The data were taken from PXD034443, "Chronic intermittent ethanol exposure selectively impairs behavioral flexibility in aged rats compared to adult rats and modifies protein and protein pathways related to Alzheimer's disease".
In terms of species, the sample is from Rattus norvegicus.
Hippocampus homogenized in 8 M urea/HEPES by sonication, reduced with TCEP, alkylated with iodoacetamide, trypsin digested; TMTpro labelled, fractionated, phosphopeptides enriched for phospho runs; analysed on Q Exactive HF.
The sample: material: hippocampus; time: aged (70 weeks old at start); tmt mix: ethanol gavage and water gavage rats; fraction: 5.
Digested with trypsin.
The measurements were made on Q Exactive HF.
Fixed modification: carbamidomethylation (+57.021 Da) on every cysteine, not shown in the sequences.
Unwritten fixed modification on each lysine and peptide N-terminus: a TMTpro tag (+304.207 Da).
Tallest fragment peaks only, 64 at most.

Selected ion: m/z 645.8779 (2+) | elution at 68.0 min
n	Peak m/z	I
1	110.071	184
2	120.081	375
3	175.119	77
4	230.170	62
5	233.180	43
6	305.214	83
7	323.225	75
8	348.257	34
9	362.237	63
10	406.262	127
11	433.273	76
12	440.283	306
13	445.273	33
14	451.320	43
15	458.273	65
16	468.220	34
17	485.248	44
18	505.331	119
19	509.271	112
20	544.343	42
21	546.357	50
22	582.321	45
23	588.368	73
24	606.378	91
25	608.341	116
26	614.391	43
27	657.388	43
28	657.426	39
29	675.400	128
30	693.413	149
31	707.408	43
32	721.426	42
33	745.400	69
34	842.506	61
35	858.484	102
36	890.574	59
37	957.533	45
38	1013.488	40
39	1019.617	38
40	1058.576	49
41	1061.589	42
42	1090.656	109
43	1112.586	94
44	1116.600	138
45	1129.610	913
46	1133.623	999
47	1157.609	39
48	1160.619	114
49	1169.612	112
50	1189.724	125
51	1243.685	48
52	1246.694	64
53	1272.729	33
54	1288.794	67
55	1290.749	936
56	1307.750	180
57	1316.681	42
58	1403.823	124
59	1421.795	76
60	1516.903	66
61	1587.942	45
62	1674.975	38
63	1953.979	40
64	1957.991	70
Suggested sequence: QIFLGGVD(-h2o)R [40%]
Interpreted peaks: imm F 120.081, y(1) 175.119, tag ion 305.214, b(1) 433.273, y(5)-NH3 468.220, y(5) 485.248, b(2) 546.357, y(7) 745.400, y(8) 858.484, b(7) 1019.617, p 1290.749